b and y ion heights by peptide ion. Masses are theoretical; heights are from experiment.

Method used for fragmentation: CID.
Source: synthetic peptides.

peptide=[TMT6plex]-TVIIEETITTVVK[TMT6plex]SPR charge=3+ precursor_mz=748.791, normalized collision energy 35
272.172 | 7 [y2+]
331.218 | 21 [b1+]
358.734 | 4 [y4++]
359.204 | 17 [y3+]
408.269 | 7 [y5++]
430.286 | 38 [b2+]
457.803 | 16 [y6++]
543.370 | 69 [b3+]
558.851 | 33 [y8++]
656.454 | 79 [b4+]
665.916 | 63 [y10++]
716.462 | 100 [y4+]
730.438 | 63 [y11++]
785.497 | 67 [b5+]
794.959 | 34 [y12++]
815.530 | 70 [y5+]
851.501 | 61 [y13++]
908.043 | 65 [y14++]
914.540 | 87 [b6+]
943.584 | 40 [b13++]
957.577 | 58 [y15++]
987.100 | 13 [b14++]
1015.587 | 78 [b7+]
1035.627 | 25 [b15++]
1116.694 | 57 [y8+]
1128.671 | 7 [b8+]
1229.719 | 19 [b9+]
1330.767 | 10 [b10+]
1459.868 | 4 [y11+]
1528.904 | 3 [b12+]
1588.911 | 7 [y12+]
1701.995 | 3 [y13+]

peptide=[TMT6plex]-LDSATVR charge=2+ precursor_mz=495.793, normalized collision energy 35
175.119 | 35 [y1+]
274.187 | 4 [y2+]
324.669 | 1 [y6++]
343.254 | 13 [b1+]
375.235 | 10 [y3+]
446.272 | 16 [y4+]
458.281 | 100 [b2+]
533.304 | 97 [y5+]
545.313 | 11 [b3+]
616.350 | 22 [b4+]
648.331 | 24 [y6+]
717.398 | 41 [b5+]
816.466 | 31 [b6+]

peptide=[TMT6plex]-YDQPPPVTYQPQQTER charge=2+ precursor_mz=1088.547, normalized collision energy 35
393.234 | 5 [b1+]
508.260 | 66 [b2+]
525.254 | 7 [y8++]
636.319 | 48 [b3+]
673.839 | 2 [y11++]
722.365 | 3 [y12++]
733.372 | 10 [b4+]
758.379 | 17 [y6+]
770.891 | 6 [y13++]
830.425 | 2 [b5+]
886.438 | 6 [y7+]
1026.546 | 6 [b7+]
1049.501 | 9 [y8+]
1127.593 | 4 [b8+]
1150.549 | 11 [y9+]
1249.617 | 1 [y10+]
1290.657 | 6 [b9+]
1346.670 | 12 [y11+]
1418.715 | 18 [b10+]
1443.723 | 34 [y12+]
1540.775 | 100 [y13+]
1668.834 | 33 [y14+]
1771.885 | 1 [b13+]
1783.861 | 7 [y15+]

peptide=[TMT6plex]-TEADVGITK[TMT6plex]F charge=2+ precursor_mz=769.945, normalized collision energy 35
331.218 | 7 [b1+]
460.260 | 21 [b2+]
523.344 | 12 [y2+]
531.298 | 9 [b3+]
624.392 | 25 [y3+]
646.325 | 100 [b4+]
687.406 | 41 [b9++]
737.476 | 31 [y4+]
745.393 | 23 [b5+]
794.497 | 40 [y5+]
802.414 | 17 [b6+]
893.566 | 81 [y6+]
915.498 | 18 [b7+]
1008.593 | 15 [y7+]
1016.546 | 7 [b8+]
1079.630 | 20 [y8+]
1208.672 | 12 [y9+]

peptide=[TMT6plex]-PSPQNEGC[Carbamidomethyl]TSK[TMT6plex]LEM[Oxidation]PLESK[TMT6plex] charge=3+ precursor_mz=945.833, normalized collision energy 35
463.308 | 25 [y2+]
802.487 | 50 [y5+]
822.924 | 50 [b11++]
879.466 | 50 [b12++]
882.452 | 100 [b6+]
1017.505 | 50 [b14++]
1211.622 | 25 [y17++]

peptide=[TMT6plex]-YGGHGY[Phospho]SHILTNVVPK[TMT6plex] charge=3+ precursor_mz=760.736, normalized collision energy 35
376.276 | 18 [y1+]
393.234 | 1 [b1+]
450.255 | 1 [b2+]
472.697 | 8 [b6++]
473.328 | 90 [y2+]
507.276 | 2 [b3+]
516.213 | 1 [b7++]
556.866 | 1 [y8++]
572.397 | 38 [y3+]
584.742 | 29 [b8++]
625.395 | 2 [y9++]
641.284 | 51 [b9++]
644.335 | 5 [b4+]
668.911 | 1 [y10++]
671.465 | 12 [y4+]
697.826 | 28 [b10++]
701.357 | 3 [b5+]
748.350 | 15 [b11++]
785.508 | 14 [y5+]
790.426 | 2 [y11++]
805.372 | 40 [b12++]
818.937 | 2 [y12++]
854.906 | 100 [b13++]
886.556 | 24 [y6+]
887.466 | 11 [y13++]
904.440 | 83 [b14++]
944.386 | 6 [b6+]
952.966 | 2 [b15++]
999.640 | 21 [y7+]
1031.419 | 3 [b7+]
1112.724 | 3 [y8+]
1168.477 | 4 [b8+]
1281.562 | 3 [b9+]

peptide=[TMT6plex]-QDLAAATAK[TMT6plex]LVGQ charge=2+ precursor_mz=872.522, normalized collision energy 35
358.229 | 6 [b1+]
473.256 | 35 [b2+]
586.340 | 13 [b3+]
657.377 | 19 [b4+]
664.901 | 52 [b9++]
693.911 | 3 [y12++]
721.443 | 48 [b10++]
728.414 | 19 [b5+]
770.977 | 100 [b11++]
773.508 | 13 [y5+]
799.451 | 58 [b6+]
844.545 | 16 [y6+]
900.499 | 6 [b7+]
945.593 | 13 [y7+]
971.536 | 3 [b8+]
1016.630 | 13 [y8+]
1087.667 | 13 [y9+]
1158.704 | 13 [y10+]
1271.788 | 19 [y11+]
1386.815 | 6 [y12+]

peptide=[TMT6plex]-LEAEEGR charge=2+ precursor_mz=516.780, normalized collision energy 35
175.119 | 11 [y1+]
232.140 | 68 [y2+]
343.254 | 14 [b1+]
345.656 | 4 [y6++]
361.183 | 43 [y3+]
472.297 | 35 [b2+]
490.226 | 12 [y4+]
543.334 | 14 [b3+]
561.263 | 23 [y5+]
672.377 | 72 [b4+]
690.305 | 16 [y6+]
801.419 | 100 [b5+]
858.441 | 18 [b6+]

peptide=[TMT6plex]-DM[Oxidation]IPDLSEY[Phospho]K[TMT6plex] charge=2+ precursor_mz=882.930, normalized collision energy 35
345.197 | 25 [b1+]
376.276 | 6 [y1+]
492.233 | 19 [b2+]
580.776 | 1 [y7++]
605.317 | 43 [b3+]
619.305 | 17 [y2+]
702.369 | 2 [b4+]
748.348 | 2 [y3+]
817.396 | 66 [b5+]
835.380 | 35 [y4+]
930.480 | 24 [b6+]
948.464 | 79 [y5+]
1017.512 | 3 [b7+]
1063.491 | 7 [y6+]
1146.555 | 10 [b8+]
1160.544 | 100 [y7+]
1273.628 | 9 [y8+]
1389.585 | 2 [b9+]
1420.663 | 11 [y9+]